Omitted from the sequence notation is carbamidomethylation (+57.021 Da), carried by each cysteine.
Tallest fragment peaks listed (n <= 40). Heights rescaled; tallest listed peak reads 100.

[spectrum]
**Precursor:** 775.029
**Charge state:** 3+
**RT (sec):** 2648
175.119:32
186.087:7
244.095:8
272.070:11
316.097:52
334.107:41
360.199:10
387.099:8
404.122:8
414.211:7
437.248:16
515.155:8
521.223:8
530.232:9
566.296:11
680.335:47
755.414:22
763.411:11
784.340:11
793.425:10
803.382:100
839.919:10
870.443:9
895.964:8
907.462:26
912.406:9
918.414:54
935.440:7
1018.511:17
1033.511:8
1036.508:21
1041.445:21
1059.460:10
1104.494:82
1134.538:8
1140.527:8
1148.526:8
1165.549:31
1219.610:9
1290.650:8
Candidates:
#1 ECDQLRQEVEENLNEVYR (firm)
PTMs: only the fixed ones | Share of listed intensity explained: 45% | Backbone bonds with an ion: 10 of 17 | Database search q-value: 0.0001 | Protein: Integrin beta-4 (Itgb4, A2A863) | Residues: 841-858 | Protein's organism: Mus musculus | Precursor neutral mass: 2322.065 Da | Order taken from the database: E1-Q4, L5-E8, V16-Y17
Interpreted peaks:
mz,ion
680.335,y5+
175.119,y1+
1165.549,y9+
907.462,y7+
1041.445,b8-H2O+
1036.508,y8+
1018.511,y8-H2O+
437.248,y3+
272.070,b2-H2O+
566.296,y4+
784.340,b6-H2O+
1059.460,b8+
793.425,y6+
912.406,b7-H2O+
530.232,b8++
521.223,b8-H2O++
244.095,internal DQ
387.099,b3-H2O+
1140.527,b9-H2O+
895.964,y14++
515.155,b4-H2O+
404.122,internal CDQ
1148.526,y9-NH3+
414.211,internal RQE

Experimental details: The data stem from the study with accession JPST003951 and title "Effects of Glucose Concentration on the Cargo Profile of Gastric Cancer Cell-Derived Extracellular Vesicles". Species: Mus musculus. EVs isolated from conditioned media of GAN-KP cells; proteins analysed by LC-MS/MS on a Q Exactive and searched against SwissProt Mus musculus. Digestion enzyme: trypsin. Acquisition instrument: Q Exactive.